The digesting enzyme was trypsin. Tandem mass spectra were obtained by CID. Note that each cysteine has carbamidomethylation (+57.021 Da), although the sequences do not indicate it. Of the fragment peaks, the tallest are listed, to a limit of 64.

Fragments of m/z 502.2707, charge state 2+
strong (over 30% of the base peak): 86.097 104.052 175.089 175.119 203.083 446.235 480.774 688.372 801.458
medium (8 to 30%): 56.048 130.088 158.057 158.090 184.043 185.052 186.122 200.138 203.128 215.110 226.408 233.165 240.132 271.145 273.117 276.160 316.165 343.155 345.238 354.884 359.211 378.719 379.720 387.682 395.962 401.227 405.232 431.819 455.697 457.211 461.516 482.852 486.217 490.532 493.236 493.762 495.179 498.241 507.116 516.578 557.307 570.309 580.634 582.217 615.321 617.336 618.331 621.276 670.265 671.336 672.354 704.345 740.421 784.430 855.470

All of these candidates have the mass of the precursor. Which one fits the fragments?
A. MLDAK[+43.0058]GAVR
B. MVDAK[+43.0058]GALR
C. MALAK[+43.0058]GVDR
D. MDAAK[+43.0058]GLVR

Option: C; peptide: MALAK[+43.0058]GVDR. Count the b and y ions that match: 1 for A, 1 for B, 9 for C and 1 for D.

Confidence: very likely
Peak annotations: 86.097 [immonium L/I]; 104.052 [immonium M]; 158.090 [y1-NH3]; 175.089 [a2]; 175.119 [y1]; 203.083 [b2]; 215.110 [y4-NH3++]; 271.145 [b5-NH3++]; 273.117 [y2-NH3]; 316.165 [b3]; 401.227 [y7++]; 446.235 [y4]; 493.762 [precursor-NH3++]; 615.321 [b6]; 617.336 [y5]; 671.336 [y6-NH3]; 688.372 [y6]; 784.430 [y7-NH3]; 801.458 [y7]; 855.470 [y8-NH3]